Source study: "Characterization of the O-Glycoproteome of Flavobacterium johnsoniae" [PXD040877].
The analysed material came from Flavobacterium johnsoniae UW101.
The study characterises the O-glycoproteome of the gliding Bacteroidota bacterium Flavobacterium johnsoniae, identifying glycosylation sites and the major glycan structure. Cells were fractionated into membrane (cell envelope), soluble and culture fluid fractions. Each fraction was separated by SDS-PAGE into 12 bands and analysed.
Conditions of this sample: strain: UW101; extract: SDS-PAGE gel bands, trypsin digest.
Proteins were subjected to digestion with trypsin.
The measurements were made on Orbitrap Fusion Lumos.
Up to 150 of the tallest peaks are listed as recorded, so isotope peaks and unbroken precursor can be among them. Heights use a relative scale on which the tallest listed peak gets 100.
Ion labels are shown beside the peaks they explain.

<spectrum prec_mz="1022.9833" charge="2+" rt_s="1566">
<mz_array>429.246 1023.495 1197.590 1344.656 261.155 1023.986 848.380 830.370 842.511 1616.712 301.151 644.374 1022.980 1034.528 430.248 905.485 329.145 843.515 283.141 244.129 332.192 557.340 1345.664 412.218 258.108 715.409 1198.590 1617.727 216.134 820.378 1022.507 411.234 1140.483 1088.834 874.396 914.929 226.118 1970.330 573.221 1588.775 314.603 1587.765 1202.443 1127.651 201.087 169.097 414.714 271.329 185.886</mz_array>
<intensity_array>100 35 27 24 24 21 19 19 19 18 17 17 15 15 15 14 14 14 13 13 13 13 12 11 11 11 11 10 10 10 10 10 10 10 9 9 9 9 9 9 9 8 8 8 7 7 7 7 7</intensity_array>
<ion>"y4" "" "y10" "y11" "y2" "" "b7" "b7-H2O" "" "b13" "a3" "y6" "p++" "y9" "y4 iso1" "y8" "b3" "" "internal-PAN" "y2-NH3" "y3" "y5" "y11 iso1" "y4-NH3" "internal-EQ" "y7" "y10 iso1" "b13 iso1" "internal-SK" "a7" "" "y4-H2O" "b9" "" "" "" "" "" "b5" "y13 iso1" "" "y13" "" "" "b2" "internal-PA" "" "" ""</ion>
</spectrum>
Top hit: AEQEDKFYEW(+3.99)ASKPANK, probability 90%
Share of listed intensity explained: 74%
Cleavages seen: 14 of 16
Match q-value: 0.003
Protein match: Dipeptidyl-peptidase (Fjoh_0416, A5FMW8)
Residues: 348-364
Measured neutral mass: 2043.952 Da
Residues the ladder does not order: A1-E2, N16-K17